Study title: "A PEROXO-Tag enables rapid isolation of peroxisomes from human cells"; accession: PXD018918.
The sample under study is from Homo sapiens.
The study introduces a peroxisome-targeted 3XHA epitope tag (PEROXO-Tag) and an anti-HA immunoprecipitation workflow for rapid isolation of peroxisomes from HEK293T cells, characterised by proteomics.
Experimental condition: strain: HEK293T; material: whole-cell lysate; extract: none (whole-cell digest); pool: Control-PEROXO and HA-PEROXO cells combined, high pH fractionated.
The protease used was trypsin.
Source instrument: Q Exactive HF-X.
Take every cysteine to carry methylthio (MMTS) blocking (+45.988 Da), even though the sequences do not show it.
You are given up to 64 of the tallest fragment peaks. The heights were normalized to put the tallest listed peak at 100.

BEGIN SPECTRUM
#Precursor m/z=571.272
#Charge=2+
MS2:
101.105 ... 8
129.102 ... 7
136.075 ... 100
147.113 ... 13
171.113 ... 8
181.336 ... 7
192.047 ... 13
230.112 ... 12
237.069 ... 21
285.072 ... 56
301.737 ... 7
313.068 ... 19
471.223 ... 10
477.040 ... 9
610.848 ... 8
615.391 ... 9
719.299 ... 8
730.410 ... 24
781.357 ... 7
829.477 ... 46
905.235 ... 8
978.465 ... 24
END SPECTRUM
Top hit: YCVDQNLLK
ID confidence: very high
Mods: only the fixed ones
Molecular formula: C49H80N12O15S2
Calculated mass: 1140.5308 Da
Intensity explained: 65%
Cleavages seen: 3 of 8
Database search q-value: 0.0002
Protein match: Thimet oligopeptidase (THOP1, P52888)
Protein positions: 349-357
Organism: Homo sapiens
Observed mass: 1140.529 Da
Order not shown by the fragments: Y1-C2, D4-L8
Peak labels: y1 147.113; y6 730.410; y7 829.477; b2 313.068; y1-18 129.102; a2 285.072; internal-DQNL 471.223; Y immonium 136.075